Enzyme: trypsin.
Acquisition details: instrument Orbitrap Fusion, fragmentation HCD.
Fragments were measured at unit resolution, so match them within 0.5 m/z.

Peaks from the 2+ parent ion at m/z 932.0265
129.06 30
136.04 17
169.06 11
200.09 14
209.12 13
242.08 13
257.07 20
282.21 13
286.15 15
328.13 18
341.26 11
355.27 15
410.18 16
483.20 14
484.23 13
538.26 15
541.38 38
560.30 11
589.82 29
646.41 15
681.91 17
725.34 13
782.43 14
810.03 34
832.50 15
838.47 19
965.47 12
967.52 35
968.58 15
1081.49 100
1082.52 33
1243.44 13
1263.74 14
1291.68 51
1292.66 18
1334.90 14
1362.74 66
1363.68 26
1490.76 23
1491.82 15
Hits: {"RAIQQQIENPLAQQIL": "99%"}
Molecular formula: C81H139N25O25 | Monoisotopic mass: 1862.0374 Da | Share of listed intensity explained: 74% | Bonds covered: 10 of 15 | Observed mass: 1862.038 Da | Cleavage: one end was not made by the enzyme
Assigned peaks:
782.43 → y7
341.26 → b3 +RAI
725.34 → b6 +QQQ
838.47 → b7 +I
967.52 → b8 +E
1081.49 → b9 +N
541.38 → b9 2+
589.82 → b10 2+ +P
1291.68 → b11 +L
646.41 → b11 2+
1362.74 → b12 +A
681.91 → b12 2+
1490.76 → b13 +Q
810.03 → b14 2+ +Q
355.27 → y3-H2O
483.20 → y4-H2O
129.06 → a1
200.09 → a2
1263.74 → a11
968.58 → b8 isotope
1082.52 → b9 isotope
1292.66 → b11 isotope
1363.68 → b12 isotope
1491.82 → b13 isotope